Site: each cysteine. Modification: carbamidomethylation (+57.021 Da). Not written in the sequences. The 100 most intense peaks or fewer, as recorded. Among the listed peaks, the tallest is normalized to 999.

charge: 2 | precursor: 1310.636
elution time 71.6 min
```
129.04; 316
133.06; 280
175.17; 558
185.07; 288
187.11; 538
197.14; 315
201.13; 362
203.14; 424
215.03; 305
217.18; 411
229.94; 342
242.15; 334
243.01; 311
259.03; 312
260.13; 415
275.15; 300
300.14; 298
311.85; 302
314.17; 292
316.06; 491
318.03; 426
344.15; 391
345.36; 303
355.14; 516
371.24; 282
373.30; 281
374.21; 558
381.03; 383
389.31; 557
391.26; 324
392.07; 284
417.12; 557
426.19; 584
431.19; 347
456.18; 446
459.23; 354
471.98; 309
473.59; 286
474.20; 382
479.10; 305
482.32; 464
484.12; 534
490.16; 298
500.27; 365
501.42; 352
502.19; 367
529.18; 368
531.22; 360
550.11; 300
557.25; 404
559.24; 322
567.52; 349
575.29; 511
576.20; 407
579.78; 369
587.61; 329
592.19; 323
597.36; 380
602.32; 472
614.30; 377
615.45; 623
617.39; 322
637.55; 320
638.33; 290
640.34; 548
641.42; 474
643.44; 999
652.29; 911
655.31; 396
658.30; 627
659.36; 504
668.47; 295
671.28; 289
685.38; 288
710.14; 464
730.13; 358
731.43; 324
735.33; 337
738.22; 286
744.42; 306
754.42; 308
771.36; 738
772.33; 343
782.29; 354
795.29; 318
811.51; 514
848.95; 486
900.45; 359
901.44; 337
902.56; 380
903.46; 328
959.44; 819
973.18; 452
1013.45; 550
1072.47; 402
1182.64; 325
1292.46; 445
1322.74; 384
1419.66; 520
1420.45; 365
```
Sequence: MLCPGFIDQHVHLIGGGGEAGPTTR
Conf.: 98%
PTMs: only the fixed ones
Chemical formula: C113H178N34O34S2
Calculated mass: 2619.2686 Da
Explained intensity: 13%
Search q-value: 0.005
Interpreted peaks: 959.44 y11 | 175.17 y1 | 602.32 y6 | 217.18 a2 | 1072.47 y12 | 1322.74 y14 | 474.20 y4 | 902.56 y10 | 502.19 b4 | 531.22 y5 | 731.43 y7 | 559.24 b5

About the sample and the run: Biological source: Salmonella phage SPN3US. Sample details: material: cells; medium: M9CA medium with glucose. Protease: trypsin. These spectra were measured on Orbitrap Fusion Lumos. Fragment masses are of low resolution, good to about 0.5 m/z.